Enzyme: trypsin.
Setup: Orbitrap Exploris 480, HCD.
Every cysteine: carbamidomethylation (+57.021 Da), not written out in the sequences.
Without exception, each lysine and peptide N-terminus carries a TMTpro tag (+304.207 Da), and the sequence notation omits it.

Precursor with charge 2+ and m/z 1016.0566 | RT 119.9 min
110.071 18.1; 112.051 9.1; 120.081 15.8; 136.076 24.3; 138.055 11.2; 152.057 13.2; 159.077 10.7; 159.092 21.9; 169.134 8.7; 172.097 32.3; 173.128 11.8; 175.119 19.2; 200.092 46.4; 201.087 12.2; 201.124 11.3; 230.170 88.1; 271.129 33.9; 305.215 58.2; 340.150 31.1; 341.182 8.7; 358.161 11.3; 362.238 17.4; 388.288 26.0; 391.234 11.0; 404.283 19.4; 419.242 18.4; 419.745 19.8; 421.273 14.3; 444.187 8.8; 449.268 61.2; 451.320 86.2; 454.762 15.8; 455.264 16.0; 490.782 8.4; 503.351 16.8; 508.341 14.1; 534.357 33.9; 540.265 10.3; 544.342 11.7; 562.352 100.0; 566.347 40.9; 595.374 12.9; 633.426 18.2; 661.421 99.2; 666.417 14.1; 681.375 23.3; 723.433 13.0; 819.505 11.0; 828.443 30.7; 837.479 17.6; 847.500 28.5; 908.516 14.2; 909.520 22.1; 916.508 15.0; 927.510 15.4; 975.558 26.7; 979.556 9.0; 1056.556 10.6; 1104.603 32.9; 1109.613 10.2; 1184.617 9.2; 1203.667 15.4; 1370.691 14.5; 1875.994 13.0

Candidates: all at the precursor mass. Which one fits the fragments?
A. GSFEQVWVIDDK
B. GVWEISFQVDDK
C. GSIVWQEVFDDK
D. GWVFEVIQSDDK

Answer: C (GSIVWQEVFDDK). How many b and y ions does each candidate match? 5 for A, 5 for B, 16 for C and 4 for D.

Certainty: 0.99
Annotated peaks: F immonium (120.08) | W immonium (159.09) | internal-SI-CO (173.13) | internal-SI (201.12) | cleaved tag (305.22) | b1 (362.24) | a2 (421.27) | internal-WQE (444.19) | b2 (449.27) | y1 (451.32) | a3 (534.36) | b3-H2O (544.34) | b3 (562.35) | y2 (566.35) | a4 (633.43) | b4 (661.42) | y3 (681.38) | a5 (819.51) | y4 (828.44) | b5 (847.50) | y5 (927.51) | b6 (975.56) | y6 (1056.56) | b7 (1104.60) | y7 (1184.62) | b8 (1203.67) | y8 (1370.69)